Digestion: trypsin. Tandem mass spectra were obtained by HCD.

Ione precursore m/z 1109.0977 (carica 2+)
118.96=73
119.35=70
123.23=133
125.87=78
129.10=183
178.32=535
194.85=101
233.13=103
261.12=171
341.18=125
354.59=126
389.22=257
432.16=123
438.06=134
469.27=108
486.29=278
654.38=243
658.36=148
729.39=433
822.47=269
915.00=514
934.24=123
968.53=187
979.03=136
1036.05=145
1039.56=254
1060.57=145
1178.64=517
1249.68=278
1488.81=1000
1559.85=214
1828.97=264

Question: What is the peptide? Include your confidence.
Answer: PYKPTAAPAAAPASTPAPAPIEK
Assignment confidence: 99%

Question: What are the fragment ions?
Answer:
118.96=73 [?]
119.35=70 [?]
123.23=133 [?]
125.87=78 [?]
129.10=183 [y1-18]
178.32=535 [?]
194.85=101 [?]
233.13=103 [a2]
261.12=171 [b2]
341.18=125 [PTAA internal]
354.59=126 [?]
389.22=257 [b3]
432.16=123 [?]
438.06=134 [?]
469.27=108 [y4-17]
486.29=278 [y4]
654.38=243 [y6]
658.36=148 [b6]
729.39=433 [b7]
822.47=269 [y8]
915.00=514 [b20(2+)]
934.24=123 [?]
968.53=187 [b10]
979.03=136 [?]
1036.05=145 [b22(2+)]
1039.56=254 [b11]
1060.57=145 [y22(2+)]
1178.64=517 [y12]
1249.68=278 [y13]
1488.81=1000 [y16]
1559.85=214 [y17]
1828.97=264 [b20]